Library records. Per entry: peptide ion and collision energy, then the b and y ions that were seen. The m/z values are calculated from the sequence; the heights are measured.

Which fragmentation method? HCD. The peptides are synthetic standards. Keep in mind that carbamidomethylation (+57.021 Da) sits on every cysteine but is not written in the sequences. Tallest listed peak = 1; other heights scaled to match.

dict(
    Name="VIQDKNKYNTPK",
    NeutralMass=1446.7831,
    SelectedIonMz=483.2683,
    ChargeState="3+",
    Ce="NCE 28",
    ions=[
    (147.1128,0.03,"y(1)"),
    (213.1598,0.16,"b(2)"),
    (244.1656,0.14,"y(2)"),
    (341.2183,0.02,"b(3)"),
    (345.2133,0.03,"y(3)"),
    (375.7109,0.01,"y(6)++"),
    (432.7323,0.02,"y(7)++"),
    (459.2562,0.04,"y(4)"),
    (496.7798,0.11,"y(8)++"),
    (554.2933,0.20,"y(9)++"),
    (618.3226,1.00,"y(10)++"),
    (622.3195,0.10,"y(5)"),
    (674.8646,0.70,"y(11)++"),
    (750.4145,0.04,"y(6)"),
    (864.4574,0.06,"y(7)"),
    (1107.5793,0.02,"y(9)")
]
)

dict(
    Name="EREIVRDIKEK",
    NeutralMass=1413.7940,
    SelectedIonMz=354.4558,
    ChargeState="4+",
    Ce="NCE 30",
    ions=[
    (147.1128,0.10,"y(1)"),
    (202.6288,0.01,"y(3)++"),
    (259.1708,0.33,"y(4)++"),
    (276.1554,0.14,"y(2)"),
    (286.1510,0.04,"b(2)"),
    (392.2272,0.12,"b(6)++"),
    (404.2504,0.37,"y(3)"),
    (415.1936,0.07,"b(3)"),
    (423.5701,0.03,"b(10)+++"),
    (429.2578,0.02,"y(10)+++"),
    (444.2691,0.05,"y(7)++"),
    (449.7407,1.00,"b(7)++"),
    (506.2827,0.03,"b(8)++"),
    (528.2776,0.04,"b(4)"),
    (570.3302,0.02,"b(9)++"),
    (627.3461,0.03,"b(5)")
]
)

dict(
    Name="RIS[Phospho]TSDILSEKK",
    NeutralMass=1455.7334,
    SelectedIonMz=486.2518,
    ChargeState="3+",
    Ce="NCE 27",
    ions=[
    (147.1128,0.10,"y(1)"),
    (246.1448,0.05,"y(4)++"),
    (275.2078,0.21,"y(2)"),
    (302.6869,0.30,"y(5)++"),
    (359.2289,0.20,"y(6)++"),
    (404.2504,0.06,"y(3)"),
    (416.7424,0.02,"y(7)++"),
    (460.2584,0.03,"y(8)++"),
    (491.2824,1.00,"y(4)"),
    (604.3665,0.76,"y(5)"),
    (717.4505,0.04,"y(6)"),
    (740.2975,0.17,"b(6)"),
    (832.4775,0.01,"y(7)"),
    (853.3815,0.11,"b(7)")
]
)

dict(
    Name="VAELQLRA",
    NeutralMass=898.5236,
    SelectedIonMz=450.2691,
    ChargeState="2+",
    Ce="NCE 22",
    ions=[
    (171.1128,0.57,"b(2)"),
    (244.1530,0.02,"y(4)++"),
    (246.1561,0.09,"y(2)"),
    (300.1554,0.24,"b(3)"),
    (300.6950,0.02,"y(5)++"),
    (359.2401,0.17,"y(3)"),
    (365.2163,0.09,"y(6)++"),
    (400.7349,0.09,"y(7)++"),
    (405.7452,0.20,"b(7)++"),
    (413.2395,0.09,"b(4)"),
    (487.2987,0.34,"y(4)"),
    (541.2980,0.04,"b(5)"),
    (600.3828,0.38,"y(5)"),
    (654.3821,0.01,"b(6)"),
    (729.4254,1.00,"y(6)"),
    (800.4625,0.45,"y(7)"),
    (810.4832,0.04,"b(7)")
]
)

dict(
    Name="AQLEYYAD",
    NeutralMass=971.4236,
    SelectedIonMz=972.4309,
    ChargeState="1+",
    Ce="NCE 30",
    ions=[
    (200.1030,1.00,"b(2)"),
    (205.0819,0.07,"y(2)"),
    (313.1870,0.53,"b(3)"),
    (368.1452,0.12,"y(3)"),
    (442.2296,0.41,"b(4)"),
    (531.2086,0.06,"y(4)"),
    (605.2930,0.18,"b(5)"),
    (768.3563,0.06,"b(6)"),
    (839.3934,0.03,"b(7)")
]
)

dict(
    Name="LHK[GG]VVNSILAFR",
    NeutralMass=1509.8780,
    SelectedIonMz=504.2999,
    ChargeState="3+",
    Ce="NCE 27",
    ions=[
    (175.1190,0.04,"y(1)"),
    (251.1503,0.09,"b(2)"),
    (253.6579,0.03,"y(4)++"),
    (296.6819,0.01,"b(4)++"),
    (310.2000,0.01,"y(5)++"),
    (322.1874,0.06,"y(2)"),
    (346.2161,0.03,"b(5)++"),
    (393.2245,0.31,"y(3)"),
    (403.2376,0.03,"b(6)++"),
    (446.7536,0.11,"b(7)++"),
    (493.2881,0.03,"b(3)"),
    (503.2956,0.05,"b(8)++"),
    (506.3085,1.00,"y(4)"),
    (592.3566,0.06,"b(4)"),
    (619.3926,0.16,"y(5)"),
    (630.8748,0.03,"y(10)++"),
    (691.4250,0.08,"b(5)"),
    (706.4246,0.17,"y(6)"),
    (805.4679,0.04,"b(6)"),
    (820.4676,0.11,"y(7)"),
    (892.4999,0.09,"b(7)"),
    (919.5359,0.02,"y(8)"),
    (1005.5840,0.02,"b(8)")
]
)

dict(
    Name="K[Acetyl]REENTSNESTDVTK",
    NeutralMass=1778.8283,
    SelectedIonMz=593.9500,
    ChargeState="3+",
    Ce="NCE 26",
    ions=[
    (147.1128,0.06,"y(1)"),
    (248.1605,0.18,"y(2)"),
    (293.1532,0.02,"b(4)++"),
    (327.2139,0.03,"b(2)"),
    (347.2289,0.07,"y(3)"),
    (350.1747,0.19,"b(5)++"),
    (400.6985,0.55,"b(6)++"),
    (444.2145,0.09,"b(7)++"),
    (447.2142,0.12,"y(8)++"),
    (456.2565,0.04,"b(3)"),
    (462.2558,0.08,"y(4)"),
    (490.7302,0.06,"y(9)++"),
    (501.2360,0.07,"b(8)++"),
    (541.2540,0.05,"y(10)++"),
    (563.3035,0.25,"y(5)"),
    (565.7573,0.26,"b(9)++"),
    (585.2991,0.16,"b(4)"),
    (609.2733,0.02,"b(10)++"),
    (650.3356,0.84,"y(6)"),
    (699.3420,0.49,"b(5)"),
    (717.3106,0.02,"b(12)++"),
    (779.3781,0.55,"y(7)"),
    (800.3897,0.34,"b(6)"),
    (817.3687,0.01,"b(14)++"),
    (887.4218,0.28,"b(7)"),
    (893.4211,1.00,"y(8)"),
    (980.4531,0.32,"y(9)"),
    (1001.4647,0.09,"b(8)"),
    (1081.5007,0.04,"y(10)")
]
)

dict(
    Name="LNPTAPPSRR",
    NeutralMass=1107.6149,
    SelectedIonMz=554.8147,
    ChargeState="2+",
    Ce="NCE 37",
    ions=[
    (175.1190,0.21,"y(1)"),
    (228.1343,0.19,"b(2)"),
    (306.6824,0.21,"y(5)++"),
    (325.1870,0.01,"b(3)"),
    (342.2010,0.09,"y(6)++"),
    (392.7249,0.04,"y(7)++"),
    (426.2347,0.01,"b(4)"),
    (441.2512,1.00,"y(8)++"),
    (497.2718,0.01,"b(5)"),
    (498.2727,0.25,"y(9)++"),
    (515.3049,0.05,"y(4)"),
    (612.3576,0.37,"y(5)"),
    (683.3947,0.13,"y(6)"),
    (784.4424,0.06,"y(7)"),
    (881.4952,0.17,"y(8)"),
    (934.5105,0.03,"b(9)")
]
)

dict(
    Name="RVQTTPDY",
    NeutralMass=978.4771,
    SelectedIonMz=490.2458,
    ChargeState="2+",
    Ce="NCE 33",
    ions=[
    (182.0812,0.49,"y(1)"),
    (256.1768,0.05,"b(2)"),
    (297.1081,0.16,"y(2)"),
    (384.2354,0.15,"b(3)"),
    (394.1609,0.61,"y(3)"),
    (485.2831,0.16,"b(4)"),
    (495.2086,0.04,"y(4)"),
    (586.3307,1.00,"b(5)"),
    (798.4105,0.81,"b(7)")
]
)

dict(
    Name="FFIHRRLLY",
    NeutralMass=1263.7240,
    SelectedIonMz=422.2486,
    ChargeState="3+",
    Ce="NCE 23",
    ions=[
    (182.0812,0.05,"y(1)"),
    (295.1441,0.06,"b(2)"),
    (360.7294,0.02,"y(5)++"),
    (429.2589,0.10,"y(6)++"),
    (485.8009,0.99,"y(7)++"),
    (542.3323,0.09,"b(8)++"),
    (559.3351,1.00,"y(8)++")
]
)